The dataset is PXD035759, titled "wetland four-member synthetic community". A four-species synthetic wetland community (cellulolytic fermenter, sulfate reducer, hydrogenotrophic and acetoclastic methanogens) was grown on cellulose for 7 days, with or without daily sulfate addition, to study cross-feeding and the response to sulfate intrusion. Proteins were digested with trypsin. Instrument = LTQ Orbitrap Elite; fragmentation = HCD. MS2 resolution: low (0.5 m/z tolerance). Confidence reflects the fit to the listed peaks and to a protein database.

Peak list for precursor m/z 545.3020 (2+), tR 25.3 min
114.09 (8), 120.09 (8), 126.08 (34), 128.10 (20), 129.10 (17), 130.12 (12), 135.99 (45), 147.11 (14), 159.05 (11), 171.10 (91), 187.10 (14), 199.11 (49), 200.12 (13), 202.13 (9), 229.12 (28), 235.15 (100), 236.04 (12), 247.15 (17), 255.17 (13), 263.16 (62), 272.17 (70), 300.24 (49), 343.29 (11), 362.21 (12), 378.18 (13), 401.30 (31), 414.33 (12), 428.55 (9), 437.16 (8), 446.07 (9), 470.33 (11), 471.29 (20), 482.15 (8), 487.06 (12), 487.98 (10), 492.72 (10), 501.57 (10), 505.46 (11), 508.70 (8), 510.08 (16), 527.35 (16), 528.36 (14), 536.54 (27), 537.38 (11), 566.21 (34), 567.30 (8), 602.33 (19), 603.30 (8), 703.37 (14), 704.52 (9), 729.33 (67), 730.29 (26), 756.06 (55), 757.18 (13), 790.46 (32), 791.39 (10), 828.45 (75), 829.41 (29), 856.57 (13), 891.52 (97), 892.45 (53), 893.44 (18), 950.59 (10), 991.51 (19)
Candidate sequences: {"VVTSTMGPGIK": "99%"}
Chemical formula: C47H84N12O15S | Bond coverage: 7 of 10 | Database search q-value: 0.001 | Source protein: Large ribosomal subunit protein uL1 (rplA, B8I5M9) | Protein positions: 213-223 | Organism: Ruminiclostridium cellulolyticum | Cleavage: one end was not made by the enzyme
Fragment ions: {"147.11": "y1", "171.10": "a2", "199.11": "b2", "272.17": "a3", "300.24": "b3", "414.33": "y4", "437.16": "y9-H2O(2+)", "470.33": "b5-H2O", "471.29": "y5", "536.54": "precursor-H2O(2+)", "602.33": "y6", "603.30": "y6+i", "703.37": "y7", "790.46": "y8", "791.39": "y8+i", "891.52": "y9", "892.45": "y9+i"}